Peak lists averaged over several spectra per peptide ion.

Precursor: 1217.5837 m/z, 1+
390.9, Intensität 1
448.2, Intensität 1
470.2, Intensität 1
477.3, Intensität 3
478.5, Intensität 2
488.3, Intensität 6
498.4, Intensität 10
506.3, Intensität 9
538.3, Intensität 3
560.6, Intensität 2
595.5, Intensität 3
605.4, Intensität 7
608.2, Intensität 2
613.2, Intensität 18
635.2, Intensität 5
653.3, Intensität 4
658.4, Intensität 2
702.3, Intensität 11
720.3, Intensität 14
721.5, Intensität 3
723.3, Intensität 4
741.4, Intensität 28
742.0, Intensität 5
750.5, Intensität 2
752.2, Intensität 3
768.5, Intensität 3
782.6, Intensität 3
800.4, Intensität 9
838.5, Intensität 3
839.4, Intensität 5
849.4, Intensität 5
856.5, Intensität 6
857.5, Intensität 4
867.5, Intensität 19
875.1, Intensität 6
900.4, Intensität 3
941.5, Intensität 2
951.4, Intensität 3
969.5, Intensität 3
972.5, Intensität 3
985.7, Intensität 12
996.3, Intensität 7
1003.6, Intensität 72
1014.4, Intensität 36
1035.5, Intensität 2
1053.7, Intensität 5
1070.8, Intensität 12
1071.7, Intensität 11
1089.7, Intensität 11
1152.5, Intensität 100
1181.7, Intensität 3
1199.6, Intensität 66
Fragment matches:
498.4 y4
613.2 y5
702.3 b6-H2O
720.3 b6
741.4 y6
867.5 b7
985.7 y8-H2O
1003.6 y8
1014.4 b8
1199.6 precursor-H2O
Sequence: VDFDKDFFGK
Conf.: very high, 99%
Modifications: none
Molecular formula: C58H80N12O17
Theoretical neutral mass: 1216.5764 Da
Intensity explained: 50%
Bonds covered: 6 of 9
Protein: Asparagine--tRNA ligase (asnS, P0A8M0)
Residues: 195-204
Residues whose order the peaks leave open: V1-D2, F3-D4, G9-K10

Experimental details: Origin (species): Escherichia coli. Fragmentation: CID. Low-resolution MS/MS; allow 0.5 m/z on fragment masses.